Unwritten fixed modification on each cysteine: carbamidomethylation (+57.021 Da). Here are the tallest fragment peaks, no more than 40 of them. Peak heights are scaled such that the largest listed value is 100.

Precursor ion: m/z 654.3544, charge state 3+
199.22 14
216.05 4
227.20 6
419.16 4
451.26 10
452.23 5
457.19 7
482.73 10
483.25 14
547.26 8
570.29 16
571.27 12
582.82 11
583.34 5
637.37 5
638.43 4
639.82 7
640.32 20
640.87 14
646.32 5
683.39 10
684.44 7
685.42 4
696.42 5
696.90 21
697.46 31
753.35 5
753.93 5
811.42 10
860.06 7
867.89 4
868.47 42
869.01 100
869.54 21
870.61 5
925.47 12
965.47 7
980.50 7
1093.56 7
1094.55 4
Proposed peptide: LLDDLIDAKPTESVLYR
Probability: 99%
Modified residues: none
Formula: C88H145N21O29
Mass error: -5.3 ppm
Explained intensity: 32%
Bond coverage: 8 of 16
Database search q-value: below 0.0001
From protein: ABC transporter domain-containing protein (AB1Y20_015341, A0AB34K0K0)
Organism: Prymnesium parvum
Precursor neutral mass: 1960.041 Da
Fragment ions: {"y3": 451.26, "y5": 637.37, "y8^2+": 483.25, "y10^2+": 582.82, "y11^2+": 640.32, "y12^2+": 696.42, "y15^2+": 867.89, "b2": 227.20, "b4": 457.19, "b5": 570.29, "b6": 683.39, "b9-NH3": 980.50, "b13-H2O^2+": 697.46, "a2": 199.22}

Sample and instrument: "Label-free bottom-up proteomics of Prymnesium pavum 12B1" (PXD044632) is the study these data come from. Source species: Prymnesium parvum. Experimental condition: strain: 12B1; material: lyophilized cell pellet; extract: tryptic peptides (urea/SDS lysate). The enzyme used for digestion was trypsin. Instrument: Orbitrap Fusion; fragmentation: CID. Fragment m/z values are accurate only to about 0.5.